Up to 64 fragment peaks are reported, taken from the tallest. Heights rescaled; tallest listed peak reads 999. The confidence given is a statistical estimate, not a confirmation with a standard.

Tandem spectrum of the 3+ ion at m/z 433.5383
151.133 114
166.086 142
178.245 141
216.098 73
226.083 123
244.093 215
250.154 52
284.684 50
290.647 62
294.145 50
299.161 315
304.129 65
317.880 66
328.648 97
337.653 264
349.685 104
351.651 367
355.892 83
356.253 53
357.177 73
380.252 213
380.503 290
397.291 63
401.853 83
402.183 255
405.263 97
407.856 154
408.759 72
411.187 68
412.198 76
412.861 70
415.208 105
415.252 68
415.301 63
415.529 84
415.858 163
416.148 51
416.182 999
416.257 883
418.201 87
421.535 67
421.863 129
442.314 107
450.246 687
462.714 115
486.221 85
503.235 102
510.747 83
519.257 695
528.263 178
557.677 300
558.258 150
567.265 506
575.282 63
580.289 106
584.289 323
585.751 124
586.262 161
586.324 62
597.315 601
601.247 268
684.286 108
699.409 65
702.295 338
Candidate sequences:
1) NEIEDTFRQF | high
Modified residues: none
Elemental formula: C57H83N15O20
Theoretical neutral mass: 1297.5939 Da
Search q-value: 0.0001
Precursor neutral mass: 1297.593 Da
Annotation: 166.086 = y1, 216.098 = a2, 226.083 = b2-18, 244.093 = b2, 290.647 = y4-17^2, 294.145 = y2, 299.161 = y4^2, 349.685 = y5^2, 357.177 = b3, 450.246 = y3, 462.714 = y7-18^2, 486.221 = b4, 503.235 = b8^2, 519.257 = y8-18^2, 528.263 = y8^2, 558.258 = b9-18^2, 567.265 = b9^2, 580.289 = y4-17, 597.315 = y4, 601.247 = b5, 684.286 = b6-18, 702.295 = b6

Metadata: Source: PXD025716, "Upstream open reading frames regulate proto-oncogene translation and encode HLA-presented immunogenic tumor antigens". The sample material stems from Homo sapiens. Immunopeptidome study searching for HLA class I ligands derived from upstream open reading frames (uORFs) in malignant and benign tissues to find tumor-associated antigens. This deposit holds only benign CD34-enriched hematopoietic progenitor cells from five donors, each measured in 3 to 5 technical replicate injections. Recorded for this sample: material: CD34-enriched hematopoietic progenitor cells from mobilized blood; clinical group: benign (no hematological malignancy); extract: HLA class I peptides (W6/32 immunoaffinity); method: nano-LC-MS/MS, Orbitrap Fusion Lumos, CID, positive. Protease treatment was omitted before the peptides were measured. Fragmentation type: CID.